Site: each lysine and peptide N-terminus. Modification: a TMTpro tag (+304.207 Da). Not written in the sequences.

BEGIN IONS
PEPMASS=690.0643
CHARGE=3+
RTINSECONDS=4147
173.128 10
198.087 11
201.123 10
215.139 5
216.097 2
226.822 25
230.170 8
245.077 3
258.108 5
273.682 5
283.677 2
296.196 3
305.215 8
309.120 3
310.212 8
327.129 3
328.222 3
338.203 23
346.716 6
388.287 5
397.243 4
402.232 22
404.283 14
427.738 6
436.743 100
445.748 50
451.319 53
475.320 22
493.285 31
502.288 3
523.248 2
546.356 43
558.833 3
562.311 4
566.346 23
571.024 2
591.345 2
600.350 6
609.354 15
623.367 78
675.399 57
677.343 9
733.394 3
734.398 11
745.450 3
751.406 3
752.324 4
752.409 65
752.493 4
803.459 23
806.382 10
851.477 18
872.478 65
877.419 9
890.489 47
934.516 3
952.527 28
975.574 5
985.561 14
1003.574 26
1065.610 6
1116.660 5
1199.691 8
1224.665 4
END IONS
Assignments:
- 451.32: y1
- 566.35: y2
- 283.68: y2^2
- 623.37: y3
- 752.41: y4
- 851.48: y5
- 952.53: y6
- 1065.61: y7
- 404.28: b1
- 475.32: b2
- 546.36: b3
- 675.40: b4
- 803.46: b5
- 890.49: b6
- 1003.57: b7
- 1116.66: b8
- 734.40: y4-H2O
- 934.52: y6-H2O
- 872.48: b6-H2O
- 985.56: b7-H2O
- 1199.69: b9-H2O
- 975.57: a7
- 173.13: internal-SL-CO
- 198.09: internal-QS-H2O
- 201.12: internal-SL
- 215.14: internal-IT
- 216.10: internal-QS
- 258.11: internal-EQ
- 310.21: internal-LIT-H2O
- 328.22: internal-LIT
- 305.22: whole tag
Potential peptides:
1. VAAEQSLITVEGDK (secure)
Elemental formula: C78[13C]14H156N18[15N]4O30
Precursor error: +0.1 ppm
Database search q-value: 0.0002
Measured neutral mass: 2067.171 Da

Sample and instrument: Proteins were digested with trypsin. For these measurements the instrument was Orbitrap Fusion Lumos.